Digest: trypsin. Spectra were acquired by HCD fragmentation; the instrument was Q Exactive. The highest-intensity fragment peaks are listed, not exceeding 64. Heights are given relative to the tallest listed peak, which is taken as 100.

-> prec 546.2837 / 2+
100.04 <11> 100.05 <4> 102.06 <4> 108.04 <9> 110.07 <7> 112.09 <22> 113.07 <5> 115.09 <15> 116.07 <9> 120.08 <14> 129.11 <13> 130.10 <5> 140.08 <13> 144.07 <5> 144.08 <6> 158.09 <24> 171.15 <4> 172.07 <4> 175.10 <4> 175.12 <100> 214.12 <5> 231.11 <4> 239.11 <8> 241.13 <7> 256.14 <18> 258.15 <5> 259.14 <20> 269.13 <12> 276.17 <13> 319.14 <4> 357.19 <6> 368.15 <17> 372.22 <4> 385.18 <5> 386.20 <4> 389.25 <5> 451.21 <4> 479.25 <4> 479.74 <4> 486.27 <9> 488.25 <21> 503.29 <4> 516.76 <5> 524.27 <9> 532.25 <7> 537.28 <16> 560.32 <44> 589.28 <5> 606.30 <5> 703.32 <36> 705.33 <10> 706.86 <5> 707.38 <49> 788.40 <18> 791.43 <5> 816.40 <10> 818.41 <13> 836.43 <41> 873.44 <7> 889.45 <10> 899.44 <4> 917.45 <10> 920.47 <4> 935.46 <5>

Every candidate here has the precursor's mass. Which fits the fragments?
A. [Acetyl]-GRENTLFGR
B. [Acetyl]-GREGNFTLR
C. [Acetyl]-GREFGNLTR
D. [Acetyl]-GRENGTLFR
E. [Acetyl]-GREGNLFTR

(C)
b and y ions matched to peaks: 8 for A, 9 for B, 15 for C, 7 for D and 9 for E.

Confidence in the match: 99%
Peak assignments: 100.04 b1 | 102.06 E immonium | 112.09 R-17 immonium | 120.08 F immonium | 144.08 GN-28 internal | 158.09 y1-17 | 172.07 GN internal | 175.12 y1 | 239.11 b2-17 | 256.14 b2 | 258.15 y2-18 | 259.14 y2-17 | 276.17 y2 | 319.14 FGN internal | 357.19 a3 | 368.15 b3-17 | 372.22 y3-17 | 385.18 b3 | 389.25 y3 | 486.27 y4-17 | 488.25 y8-17^2 | 503.29 y4 | 532.25 b4 | 537.28 p-18^2 | 560.32 y5 | 589.28 b5 | 703.32 b6 | 707.38 y6 | 788.40 a7 | 816.40 b7 | 818.41 y7-18 | 836.43 y7 | 889.45 a8 | 899.44 b8-18 | 917.45 b8